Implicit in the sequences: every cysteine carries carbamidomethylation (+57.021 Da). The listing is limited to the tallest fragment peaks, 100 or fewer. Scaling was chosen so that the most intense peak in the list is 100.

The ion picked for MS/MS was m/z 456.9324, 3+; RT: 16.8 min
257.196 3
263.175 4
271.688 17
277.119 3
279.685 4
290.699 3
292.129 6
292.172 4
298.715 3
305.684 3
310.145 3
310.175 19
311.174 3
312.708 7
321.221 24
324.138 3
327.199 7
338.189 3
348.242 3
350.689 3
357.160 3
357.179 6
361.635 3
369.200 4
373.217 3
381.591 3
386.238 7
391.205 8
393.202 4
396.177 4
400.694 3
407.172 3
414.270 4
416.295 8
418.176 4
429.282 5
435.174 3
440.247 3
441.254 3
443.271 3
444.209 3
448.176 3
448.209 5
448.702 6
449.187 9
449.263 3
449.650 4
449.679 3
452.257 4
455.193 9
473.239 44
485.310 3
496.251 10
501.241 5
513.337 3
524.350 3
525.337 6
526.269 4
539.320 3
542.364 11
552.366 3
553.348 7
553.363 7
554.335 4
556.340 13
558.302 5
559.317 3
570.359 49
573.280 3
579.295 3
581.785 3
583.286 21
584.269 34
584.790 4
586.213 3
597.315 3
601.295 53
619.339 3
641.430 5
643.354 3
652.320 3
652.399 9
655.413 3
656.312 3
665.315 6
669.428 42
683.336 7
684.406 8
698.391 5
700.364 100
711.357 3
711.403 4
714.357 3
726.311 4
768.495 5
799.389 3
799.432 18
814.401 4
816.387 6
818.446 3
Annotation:
- 310.175: y2 +YK
- 473.239: y3 +Y
- 601.295: y4 +Q
- 700.364: y5 +V
- 350.689: y5++
- 799.432: y6 +V
- 257.196: b2 +KK
- 386.238: b3 +E
- 570.359: b5 +AI
- 669.428: b6 +V
- 768.495: b7 +V
- 583.286: y4-H2O
- 584.269: y4-NH3
- 683.336: y5-NH3
- 440.247: b4-NH3
- 652.399: b6-NH3
- 542.364: a5
- 641.430: a6
- 292.129: int QY
- 327.199: int VVQ
- 455.193: int QYY
First choice: KKEAIVVQYYK 0.99
Modifications: none; Chemical formula: C65H105N15O17; Precursor error: -4.3 ppm; Matched intensity: 56%; Backbone bonds with an ion: 7 of 10

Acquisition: Species: Flavobacterium sp. F52. The digesting enzyme was trypsin. Which instrument? Orbitrap Fusion.